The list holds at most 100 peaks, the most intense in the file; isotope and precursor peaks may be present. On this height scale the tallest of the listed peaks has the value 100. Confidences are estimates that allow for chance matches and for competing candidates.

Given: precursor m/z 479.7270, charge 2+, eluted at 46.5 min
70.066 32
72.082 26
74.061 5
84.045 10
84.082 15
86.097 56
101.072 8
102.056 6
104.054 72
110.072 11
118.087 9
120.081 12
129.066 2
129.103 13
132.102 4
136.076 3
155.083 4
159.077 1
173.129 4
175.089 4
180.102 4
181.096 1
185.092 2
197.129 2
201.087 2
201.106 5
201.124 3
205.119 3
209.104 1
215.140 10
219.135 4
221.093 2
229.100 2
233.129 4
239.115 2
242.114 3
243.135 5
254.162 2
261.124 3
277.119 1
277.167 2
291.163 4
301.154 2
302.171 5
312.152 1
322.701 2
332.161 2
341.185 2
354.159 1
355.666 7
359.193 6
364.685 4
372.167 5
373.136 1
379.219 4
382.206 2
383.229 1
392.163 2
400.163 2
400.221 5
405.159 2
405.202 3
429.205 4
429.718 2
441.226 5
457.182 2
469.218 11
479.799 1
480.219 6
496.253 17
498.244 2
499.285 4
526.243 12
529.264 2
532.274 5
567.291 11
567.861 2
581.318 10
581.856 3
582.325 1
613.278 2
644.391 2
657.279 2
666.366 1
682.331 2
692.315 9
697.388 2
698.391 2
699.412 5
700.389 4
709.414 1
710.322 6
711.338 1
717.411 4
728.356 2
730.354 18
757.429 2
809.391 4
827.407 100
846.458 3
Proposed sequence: MPYAHGPSV
Match confidence: 99%
Modifications: none
Calculated monoisotopic mass: 957.4378 Da
Precursor error: +1.7 ppm
Explained intensity: 54%
Backbone bonds with an ion: 8 of 8
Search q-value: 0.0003
Peak identities: 827.407 -> y8+, 104.054 -> immonium M, 70.066 -> immonium P, 72.082 -> immonium V, 730.354 -> y7+, 496.253 -> y5+, 526.243 -> PYAHG internal, 110.072 -> immonium H, 469.218 -> PYAH internal, 567.291 -> y6+, 118.087 -> y1+, 359.193 -> y4+, 302.171 -> y3+, 201.106 -> a2+, 372.167 -> YAH internal, 809.391 -> y8-H2O+, 155.083 -> GP internal, 233.129 -> PY-CO internal, 405.202 -> y8-H2O++, 242.114 -> GPS internal, 205.119 -> y2+, 136.076 -> immonium Y, 261.124 -> PY internal, 332.161 -> PYA internal, 229.100 -> b2+, 392.163 -> b3+, 341.185 -> y4-H2O+, 185.092 -> PS internal, 657.279 -> b6+, 209.104 -> AH internal

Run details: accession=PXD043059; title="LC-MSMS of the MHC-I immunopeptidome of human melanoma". Taxon: Homo sapiens. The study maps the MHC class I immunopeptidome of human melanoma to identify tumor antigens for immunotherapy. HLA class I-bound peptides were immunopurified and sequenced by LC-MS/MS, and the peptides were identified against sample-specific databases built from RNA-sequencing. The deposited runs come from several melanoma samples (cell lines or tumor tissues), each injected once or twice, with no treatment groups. The sample: extract: MHC class I immunoprecipitated peptides. These are peptides measured without any protease digest. Measurements were performed with orbitrap as the instrument.